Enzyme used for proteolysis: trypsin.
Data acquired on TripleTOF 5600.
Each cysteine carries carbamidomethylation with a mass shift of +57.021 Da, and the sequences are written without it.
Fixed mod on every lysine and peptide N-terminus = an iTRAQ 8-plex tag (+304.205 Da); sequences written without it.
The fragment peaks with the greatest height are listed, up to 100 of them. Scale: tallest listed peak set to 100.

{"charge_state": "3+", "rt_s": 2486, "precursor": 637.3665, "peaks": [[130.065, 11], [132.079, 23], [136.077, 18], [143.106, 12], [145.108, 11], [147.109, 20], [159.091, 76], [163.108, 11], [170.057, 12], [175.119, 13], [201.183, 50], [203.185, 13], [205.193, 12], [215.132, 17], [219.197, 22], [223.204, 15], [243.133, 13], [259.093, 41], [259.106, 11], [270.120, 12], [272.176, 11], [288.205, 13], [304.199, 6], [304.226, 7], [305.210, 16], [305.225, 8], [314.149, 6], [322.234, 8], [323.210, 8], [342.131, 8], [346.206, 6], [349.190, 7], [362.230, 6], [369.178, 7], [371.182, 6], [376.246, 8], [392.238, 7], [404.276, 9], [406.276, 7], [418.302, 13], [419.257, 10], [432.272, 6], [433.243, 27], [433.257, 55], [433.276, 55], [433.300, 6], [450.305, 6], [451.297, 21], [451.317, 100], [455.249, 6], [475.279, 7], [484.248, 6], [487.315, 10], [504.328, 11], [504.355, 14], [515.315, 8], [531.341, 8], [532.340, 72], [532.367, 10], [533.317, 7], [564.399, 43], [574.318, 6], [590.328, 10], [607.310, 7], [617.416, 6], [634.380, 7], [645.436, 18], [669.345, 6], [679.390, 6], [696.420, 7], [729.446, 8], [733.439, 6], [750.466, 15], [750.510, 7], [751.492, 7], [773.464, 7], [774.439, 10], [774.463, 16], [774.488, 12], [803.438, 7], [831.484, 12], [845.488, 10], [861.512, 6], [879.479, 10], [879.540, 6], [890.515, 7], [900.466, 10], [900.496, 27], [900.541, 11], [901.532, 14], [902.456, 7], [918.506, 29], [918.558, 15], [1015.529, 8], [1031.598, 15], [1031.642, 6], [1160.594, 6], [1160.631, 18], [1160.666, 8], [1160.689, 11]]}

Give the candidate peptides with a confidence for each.
QVLEGSLEWLK [99%]

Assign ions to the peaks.
451.317 is y1 | 564.399 is y2 | 879.540 is y4 | 433.276 is b1 | 532.340 is b2 | 645.436 is b3 | 774.463 is b4 | 831.484 is b5 | 918.506 is b6 | 1031.598 is b7 | 1160.631 is b8 | 861.512 is y4-H2O | 515.315 is b2-NH3 | 900.496 is b6-H2O | 504.355 is a2 | 159.091 is imm W | 305.210 is intact tag

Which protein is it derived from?
Conserved oligomeric Golgi complex subunit 1 (Ahy_A09g042628, A0A445BGF8), residues 395 to 405; number of other genes with the same peptide: 1.

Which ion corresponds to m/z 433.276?
You are looking at b1 at m/z 433.276, which corresponds to the first residue (Q), charge 1+.

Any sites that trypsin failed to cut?
No site was missed.